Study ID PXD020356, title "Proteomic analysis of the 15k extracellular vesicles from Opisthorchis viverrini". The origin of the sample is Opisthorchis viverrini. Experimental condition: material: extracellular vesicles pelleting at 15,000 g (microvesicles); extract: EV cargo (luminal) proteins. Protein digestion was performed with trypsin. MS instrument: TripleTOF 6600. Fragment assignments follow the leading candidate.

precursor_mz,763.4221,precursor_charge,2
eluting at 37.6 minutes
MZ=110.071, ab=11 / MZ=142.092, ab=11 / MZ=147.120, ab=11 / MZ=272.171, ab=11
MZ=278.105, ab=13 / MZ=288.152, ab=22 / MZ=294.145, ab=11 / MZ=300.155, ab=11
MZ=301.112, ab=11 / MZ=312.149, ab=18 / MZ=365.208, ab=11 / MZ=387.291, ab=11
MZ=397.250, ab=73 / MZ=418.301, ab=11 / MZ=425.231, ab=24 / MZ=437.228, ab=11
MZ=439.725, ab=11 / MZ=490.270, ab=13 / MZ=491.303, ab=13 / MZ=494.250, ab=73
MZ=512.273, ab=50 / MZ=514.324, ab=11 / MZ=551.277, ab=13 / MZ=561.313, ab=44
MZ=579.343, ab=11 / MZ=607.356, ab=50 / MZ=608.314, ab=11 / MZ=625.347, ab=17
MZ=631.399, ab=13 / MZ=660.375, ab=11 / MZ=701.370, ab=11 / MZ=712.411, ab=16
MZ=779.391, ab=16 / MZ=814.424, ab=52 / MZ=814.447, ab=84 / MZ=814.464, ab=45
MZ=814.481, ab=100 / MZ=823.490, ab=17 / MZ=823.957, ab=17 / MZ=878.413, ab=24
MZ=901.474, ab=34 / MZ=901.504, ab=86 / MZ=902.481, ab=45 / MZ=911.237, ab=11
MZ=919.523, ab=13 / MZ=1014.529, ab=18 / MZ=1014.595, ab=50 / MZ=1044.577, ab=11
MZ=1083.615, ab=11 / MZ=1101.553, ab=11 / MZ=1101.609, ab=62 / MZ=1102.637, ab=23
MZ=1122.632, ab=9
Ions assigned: 272.171 is y2; 490.270 is y4; 561.313 is y5; 660.375 is y6; 814.464 is y8; 901.504 is y9; 1101.609 is y11; 425.231 is b4; 512.273 is b5; 625.347 is b6; 1083.615 is y11-18; 294.145 is b3-18; 607.356 is b6-18
Rank 1: (pyro)-QSLLSLSPGVAFAPR (almost certain)
PTMs: cyclisation to pyroglutamate on the N-terminus
Cleavages seen: 8 of 14
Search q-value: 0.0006
Source protein: Sodium / potassium ATPase beta chain (T265_08326, A0A074ZE31)
Residues: 74-88
Organism: Opisthorchis viverrini
Neutral mass: 1524.830 Da
Order taken from the database: Q1-L4, P8-G9, F12-A13, P14-R15